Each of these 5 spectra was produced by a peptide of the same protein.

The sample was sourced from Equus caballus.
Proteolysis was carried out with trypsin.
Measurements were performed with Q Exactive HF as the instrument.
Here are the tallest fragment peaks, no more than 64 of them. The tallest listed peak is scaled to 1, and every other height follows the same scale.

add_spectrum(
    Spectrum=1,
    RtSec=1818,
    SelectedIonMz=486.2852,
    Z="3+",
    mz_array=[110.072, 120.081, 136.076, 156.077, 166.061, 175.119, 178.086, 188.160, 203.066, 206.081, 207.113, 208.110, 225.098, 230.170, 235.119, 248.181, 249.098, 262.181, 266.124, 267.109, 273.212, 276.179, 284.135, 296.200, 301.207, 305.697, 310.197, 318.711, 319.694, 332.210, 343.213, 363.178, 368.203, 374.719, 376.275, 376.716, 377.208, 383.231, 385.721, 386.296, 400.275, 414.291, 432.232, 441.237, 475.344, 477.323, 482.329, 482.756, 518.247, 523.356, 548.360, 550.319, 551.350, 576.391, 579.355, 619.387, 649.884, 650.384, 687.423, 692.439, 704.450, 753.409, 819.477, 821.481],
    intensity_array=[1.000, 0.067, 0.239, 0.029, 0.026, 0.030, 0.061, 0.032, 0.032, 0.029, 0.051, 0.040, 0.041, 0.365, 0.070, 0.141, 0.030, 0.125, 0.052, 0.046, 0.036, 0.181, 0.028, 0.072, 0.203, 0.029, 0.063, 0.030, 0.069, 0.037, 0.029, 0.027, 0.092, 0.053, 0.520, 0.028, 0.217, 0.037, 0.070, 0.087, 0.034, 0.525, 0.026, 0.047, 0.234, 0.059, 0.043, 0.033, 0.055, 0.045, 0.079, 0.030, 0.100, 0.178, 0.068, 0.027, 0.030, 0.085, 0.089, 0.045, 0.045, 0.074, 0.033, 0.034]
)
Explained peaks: 376.275 y1; 475.344 y2; 576.391 y3; 704.450 y4; 819.477 y5; 301.207 b1; 414.291 b2; 551.350 b3; 276.179 b3^2+; 319.694 b4^2+; 753.409 b5; 377.208 b5^2+; 441.237 b6^2+; 687.423 y4-NH3; 368.203 b5-H2O^2+; 432.232 b6-H2O^2+; 482.756 b7-H2O^2+; 273.212 a1; 386.296 a2; 523.356 a3; 203.066 int. SD; 225.098 int. HS; 110.072 imm H; 230.170 intact tag
First choice: [TMT6plex]-ALHSDQTVK[TMT6plex]
Assignment confidence: 0.99
Not ruled out: -

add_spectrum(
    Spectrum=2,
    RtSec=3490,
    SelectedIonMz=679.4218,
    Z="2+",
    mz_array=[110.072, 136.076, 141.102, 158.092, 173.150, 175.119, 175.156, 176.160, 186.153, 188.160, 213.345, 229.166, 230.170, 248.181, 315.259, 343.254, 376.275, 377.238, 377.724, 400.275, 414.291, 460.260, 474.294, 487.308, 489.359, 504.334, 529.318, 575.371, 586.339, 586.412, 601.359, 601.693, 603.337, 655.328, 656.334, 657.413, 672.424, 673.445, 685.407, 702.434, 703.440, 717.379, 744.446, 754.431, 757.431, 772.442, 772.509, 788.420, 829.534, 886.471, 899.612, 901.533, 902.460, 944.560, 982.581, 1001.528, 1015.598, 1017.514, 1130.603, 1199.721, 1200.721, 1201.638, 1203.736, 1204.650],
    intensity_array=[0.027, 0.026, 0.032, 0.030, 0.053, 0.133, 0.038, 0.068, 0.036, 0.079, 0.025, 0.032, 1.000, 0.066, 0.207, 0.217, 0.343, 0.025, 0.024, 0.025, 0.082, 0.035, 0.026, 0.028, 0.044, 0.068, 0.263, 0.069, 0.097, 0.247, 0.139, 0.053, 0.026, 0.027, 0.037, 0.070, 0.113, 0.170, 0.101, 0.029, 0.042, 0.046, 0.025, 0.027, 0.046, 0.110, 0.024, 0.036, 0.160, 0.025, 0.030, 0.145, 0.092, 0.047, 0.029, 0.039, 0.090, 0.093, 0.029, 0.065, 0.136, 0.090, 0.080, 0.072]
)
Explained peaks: 376.275 y1; 489.359 y2; 586.412 y3; 673.445 y4; 772.509 y5; 829.534 y6; 944.560 y7; 1015.598 y8; 343.254 b1; 414.291 b2; 529.318 b3; 586.339 b4; 685.407 b5; 772.442 b6; 982.581 b8; 754.431 b6-H2O; 315.259 a1; 657.413 a5; 744.446 a6; 230.170 intact tag
First choice: [TMT6plex]-IADGVSPLK[TMT6plex]
Assignment confidence: 0.99
Not ruled out: -

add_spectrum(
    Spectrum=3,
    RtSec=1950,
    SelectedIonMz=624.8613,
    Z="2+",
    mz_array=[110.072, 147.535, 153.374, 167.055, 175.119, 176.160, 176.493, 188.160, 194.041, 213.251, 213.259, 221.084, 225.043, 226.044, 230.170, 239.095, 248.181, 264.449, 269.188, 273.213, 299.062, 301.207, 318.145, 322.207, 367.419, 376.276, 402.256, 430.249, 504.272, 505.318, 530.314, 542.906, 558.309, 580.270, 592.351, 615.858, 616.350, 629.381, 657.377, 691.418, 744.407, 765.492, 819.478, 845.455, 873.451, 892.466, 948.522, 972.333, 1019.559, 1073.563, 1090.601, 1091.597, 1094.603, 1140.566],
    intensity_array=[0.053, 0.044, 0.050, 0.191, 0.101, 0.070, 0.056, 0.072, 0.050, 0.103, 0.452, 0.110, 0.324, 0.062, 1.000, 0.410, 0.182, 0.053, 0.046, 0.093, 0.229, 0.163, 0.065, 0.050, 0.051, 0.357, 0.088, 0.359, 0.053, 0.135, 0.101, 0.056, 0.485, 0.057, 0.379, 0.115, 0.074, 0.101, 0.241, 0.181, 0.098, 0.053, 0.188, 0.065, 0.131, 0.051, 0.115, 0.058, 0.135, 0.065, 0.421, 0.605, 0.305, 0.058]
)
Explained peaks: 376.276 y1; 505.318 y2; 592.351 y3; 691.418 y4; 819.478 y5; 948.522 y6; 301.207 b1; 430.249 b2; 558.309 b3; 657.377 b4; 744.407 b5; 873.451 b6; 273.213 a1; 402.256 a2; 530.314 a3; 629.381 a4; 845.455 a6; 615.858 precursor-H2O^2+; 616.350 precursor-NH3^2+; 230.170 intact tag
First choice: [TMT6plex]-AEQVSEK[TMT6plex]
Assignment confidence: 0.99
Not ruled out: -

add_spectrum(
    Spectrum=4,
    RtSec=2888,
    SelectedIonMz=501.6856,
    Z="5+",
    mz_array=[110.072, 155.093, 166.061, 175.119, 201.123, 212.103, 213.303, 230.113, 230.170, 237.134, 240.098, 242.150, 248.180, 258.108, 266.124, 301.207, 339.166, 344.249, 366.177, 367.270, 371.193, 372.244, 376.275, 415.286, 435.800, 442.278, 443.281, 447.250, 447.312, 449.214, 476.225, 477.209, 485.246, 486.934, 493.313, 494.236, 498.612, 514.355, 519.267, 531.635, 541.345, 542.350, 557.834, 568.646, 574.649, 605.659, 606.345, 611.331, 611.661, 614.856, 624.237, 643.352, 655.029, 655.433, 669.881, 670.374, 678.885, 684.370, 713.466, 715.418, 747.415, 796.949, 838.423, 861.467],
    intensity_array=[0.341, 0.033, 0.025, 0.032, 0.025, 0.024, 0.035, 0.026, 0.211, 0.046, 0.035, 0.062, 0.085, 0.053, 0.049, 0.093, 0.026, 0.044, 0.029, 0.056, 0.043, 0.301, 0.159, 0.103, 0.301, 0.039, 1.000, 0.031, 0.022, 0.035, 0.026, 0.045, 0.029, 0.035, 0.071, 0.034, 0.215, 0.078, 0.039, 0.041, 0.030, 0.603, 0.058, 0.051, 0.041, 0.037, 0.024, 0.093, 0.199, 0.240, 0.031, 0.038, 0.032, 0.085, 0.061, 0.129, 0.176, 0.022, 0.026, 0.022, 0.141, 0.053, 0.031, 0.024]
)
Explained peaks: 376.275 y1; 367.270 y2^2+; 435.800 y3^2+; 493.313 y4^2+; 557.834 y5^2+; 614.856 y6^2+; 678.885 y7^2+; 747.415 y8^2+; 498.612 y8^3+; 796.949 y9^2+; 531.635 y9^3+; 861.467 y10^2+; 574.649 y10^3+; 655.029 y12^3+; 301.207 b1; 372.244 b2; 443.281 b3; 542.350 b4; 655.433 b5; 606.345 y6-NH3^2+; 669.881 y7-H2O^2+; 670.374 y7-NH3^2+; 344.249 a2; 415.286 a3; 514.355 a4; 230.113 int. QE-CO; 237.134 int. VH; 240.098 int. QE-H2O; 242.150 int. LQ; 258.108 int. QE; 266.124 int. HQ; 366.177 int. EVH; 371.193 int. LQE; 494.236 int. QEVH; 110.072 imm H; 230.170 intact tag
First choice: [TMT6plex]-AAAVLQEVHQNEDHK[TMT6plex]K[TMT6plex]
Assignment confidence: 0.99
Not ruled out: -

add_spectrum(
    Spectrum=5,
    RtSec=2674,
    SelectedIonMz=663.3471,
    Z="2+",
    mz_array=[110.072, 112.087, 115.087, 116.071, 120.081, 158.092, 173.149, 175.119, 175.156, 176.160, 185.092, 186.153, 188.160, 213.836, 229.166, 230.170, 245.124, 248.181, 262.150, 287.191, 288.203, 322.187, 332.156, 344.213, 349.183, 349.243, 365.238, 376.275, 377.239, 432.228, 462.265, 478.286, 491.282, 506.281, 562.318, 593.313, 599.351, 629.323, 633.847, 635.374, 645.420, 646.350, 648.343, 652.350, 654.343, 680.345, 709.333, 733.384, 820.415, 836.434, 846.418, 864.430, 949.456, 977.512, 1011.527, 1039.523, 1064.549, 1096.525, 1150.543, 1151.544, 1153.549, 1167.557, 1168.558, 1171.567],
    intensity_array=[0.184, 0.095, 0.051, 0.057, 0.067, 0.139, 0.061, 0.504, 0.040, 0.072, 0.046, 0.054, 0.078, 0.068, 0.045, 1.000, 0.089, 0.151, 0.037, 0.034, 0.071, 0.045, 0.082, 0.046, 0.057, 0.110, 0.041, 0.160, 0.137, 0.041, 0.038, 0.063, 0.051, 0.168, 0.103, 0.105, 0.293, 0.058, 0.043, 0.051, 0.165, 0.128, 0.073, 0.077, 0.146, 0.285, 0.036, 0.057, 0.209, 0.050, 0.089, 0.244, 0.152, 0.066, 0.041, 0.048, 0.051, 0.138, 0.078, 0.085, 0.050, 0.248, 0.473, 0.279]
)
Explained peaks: 175.119 y1; 262.150 y2; 349.183 y3; 462.265 y4; 646.350 y6; 733.384 y7; 820.415 y8; 949.456 y9; 377.239 b1; 506.281 b2; 593.313 b3; 680.345 b4; 864.430 b6; 977.512 b7; 1064.549 b8; 158.092 y1-NH3; 245.124 y2-NH3; 332.156 y3-NH3; 629.323 y6-NH3; 846.418 b6-H2O; 349.243 a1; 478.286 a2; 652.350 a4; 836.434 a6; 654.343 precursor-H2O^2+; 185.092 int. SP; 112.087 imm R-NH3; 120.081 imm F; 230.170 intact tag
First choice: [TMT6plex]-FESSPSISSR
Assignment confidence: 0.99
Not ruled out: -

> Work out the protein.
Cardiomyopathy-associated protein 5 (CMYA5, A0A3Q2HGQ7).